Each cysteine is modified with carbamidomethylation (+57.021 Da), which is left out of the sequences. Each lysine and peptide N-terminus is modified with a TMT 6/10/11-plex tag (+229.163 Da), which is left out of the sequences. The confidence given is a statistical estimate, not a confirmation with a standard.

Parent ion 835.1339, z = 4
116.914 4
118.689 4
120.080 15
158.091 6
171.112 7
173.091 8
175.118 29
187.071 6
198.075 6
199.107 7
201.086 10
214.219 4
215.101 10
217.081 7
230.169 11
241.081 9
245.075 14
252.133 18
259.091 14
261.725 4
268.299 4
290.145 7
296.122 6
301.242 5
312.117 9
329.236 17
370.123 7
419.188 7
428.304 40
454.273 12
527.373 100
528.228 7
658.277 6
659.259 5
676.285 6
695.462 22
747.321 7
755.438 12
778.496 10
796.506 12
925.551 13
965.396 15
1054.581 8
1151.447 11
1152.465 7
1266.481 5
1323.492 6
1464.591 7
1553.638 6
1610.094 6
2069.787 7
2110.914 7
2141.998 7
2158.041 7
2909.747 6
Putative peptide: VVVPATEEEAEVDEFPTDGEMSAQEEDR
Estimated confidence: near certain, 99%
Other candidates: n/a
PTMs: only the fixed ones; Monoisotopic mass: 3336.5030 Da; Mass error: +1.0 ppm; Explained intensity: 76%; Bonds covered: 16 of 27; Neutral mass: 3336.506 Da; Order not shown by the fragments: P4-A5, E9-F15, P16-T17, G19-E20, M21-S22, Q24-E25
Ion assignments: imm. F 120.08 | y1-NH3+ 158.09 | internal PT-CO 171.11 | internal AT 173.09 | y1+ 175.12 | internal GE 187.07 | internal PT 199.11 | internal EA 201.09 | internal VD 215.10 | internal TD 217.08 | cleaved tag 230.17 | internal EE-H2O 241.08 | internal DE 245.08 | internal EE 259.09 | y2+ 290.15 | a1+ 301.24 | b1+ 329.24 | y3+ 419.19 | b2+ 428.30 | b3+ 527.37 | internal PATEE 528.23 | y5-H2O+ 658.28 | y5-NH3+ 659.26 | y5+ 676.29 | b5+ 695.46 | y6+ 747.32 | b6-H2O+ 778.50 | b6+ 796.51 | b7+ 925.55 | y8+ 965.40 | b8+ 1054.58 | y10+ 1151.45 | y11+ 1266.48 | y13+ 1464.59

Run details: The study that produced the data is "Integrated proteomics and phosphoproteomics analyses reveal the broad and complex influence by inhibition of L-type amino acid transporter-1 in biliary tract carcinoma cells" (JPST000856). Sample species: Homo sapiens. Recorded for this sample: strain: KKU-213; material: biliary tract cancer cells; extract: whole proteome. The protein sample was treated with trypsin for digestion. Instrument for these spectra: Q Exactive.